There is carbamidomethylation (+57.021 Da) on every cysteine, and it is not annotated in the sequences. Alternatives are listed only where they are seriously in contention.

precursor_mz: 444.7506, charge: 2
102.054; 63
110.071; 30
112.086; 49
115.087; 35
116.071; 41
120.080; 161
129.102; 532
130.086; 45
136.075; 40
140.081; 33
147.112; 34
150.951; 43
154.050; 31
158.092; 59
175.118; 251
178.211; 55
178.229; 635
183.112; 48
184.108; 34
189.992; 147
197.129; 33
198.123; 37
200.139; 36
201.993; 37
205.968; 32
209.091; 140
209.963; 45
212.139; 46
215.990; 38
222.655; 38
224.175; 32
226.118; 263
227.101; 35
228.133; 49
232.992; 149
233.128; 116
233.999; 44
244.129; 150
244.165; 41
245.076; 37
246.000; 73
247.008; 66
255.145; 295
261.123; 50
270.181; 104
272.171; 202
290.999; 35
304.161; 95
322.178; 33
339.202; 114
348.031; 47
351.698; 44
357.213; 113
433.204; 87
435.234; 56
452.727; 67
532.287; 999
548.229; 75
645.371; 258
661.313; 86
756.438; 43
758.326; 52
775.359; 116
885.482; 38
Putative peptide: DKLPYPR
How sure: very high, 98%
Modified residues: none
Formula: C41H65N11O11
Calculated mass: 887.4865 Da
Share of listed intensity explained: 45%
Backbone bonds with an ion: 5 of 6
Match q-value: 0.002
Measured neutral mass: 887.487 Da
Fragment assignments:
102.054; 63 "unassigned"
110.071; 30 "unassigned"
112.086; 49 "Imm-R-NH3"
115.087; 35 "unassigned"
116.071; 41 "unassigned"
120.080; 161 "unassigned"
129.102; 532 "unassigned"
130.086; 45 "unassigned"
136.075; 40 "Imm-Y"
140.081; 33 "unassigned"
147.112; 34 "unassigned"
150.951; 43 "unassigned"
154.050; 31 "unassigned"
158.092; 59 "y(1)-NH3"
175.118; 251 "y(1)"
178.211; 55 "unassigned"
178.229; 635 "unassigned"
183.112; 48 "unassigned"
184.108; 34 "unassigned"
189.992; 147 "unassigned"
197.129; 33 "unassigned"
198.123; 37 "unassigned"
200.139; 36 "unassigned"
201.993; 37 "unassigned"
205.968; 32 "unassigned"
209.091; 140 "unassigned"
209.963; 45 "unassigned"
212.139; 46 "unassigned"
215.990; 38 "unassigned"
222.655; 38 "unassigned"
224.175; 32 "unassigned"
226.118; 263 "b(2)-H2O"
227.101; 35 "b(2)-NH3"
228.133; 49 "unassigned"
232.992; 149 "unassigned"
233.128; 116 "PY-CO internal"
233.999; 44 "unassigned"
244.129; 150 "b(2)"
244.165; 41 "unassigned"
245.076; 37 "unassigned"
246.000; 73 "unassigned"
247.008; 66 "unassigned"
255.145; 295 "y(2)-NH3"
261.123; 50 "PY internal"
270.181; 104 "unassigned"
272.171; 202 "y(2)"
290.999; 35 "unassigned"
304.161; 95 "unassigned"
322.178; 33 "unassigned"
339.202; 114 "b(3)-H2O"
348.031; 47 "unassigned"
351.698; 44 "unassigned"
357.213; 113 "b(3)"
433.204; 87 "unassigned"
435.234; 56 "y(3)"
452.727; 67 "unassigned"
532.287; 999 "y(4)"
548.229; 75 "unassigned"
645.371; 258 "y(5)"
661.313; 86 "unassigned"
756.438; 43 "y(6)-NH3"
758.326; 52 "unassigned"
775.359; 116 "unassigned"
885.482; 38 "unassigned"

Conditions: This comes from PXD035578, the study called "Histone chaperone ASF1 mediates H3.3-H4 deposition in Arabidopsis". The specimen is from Arabidopsis thaliana. Sample conditions: strain: Col-0; method: IP-MS, 140 min gradient, Orbitrap. Enzyme used for proteolysis: trypsin. Fragmentation was carried out by HCD.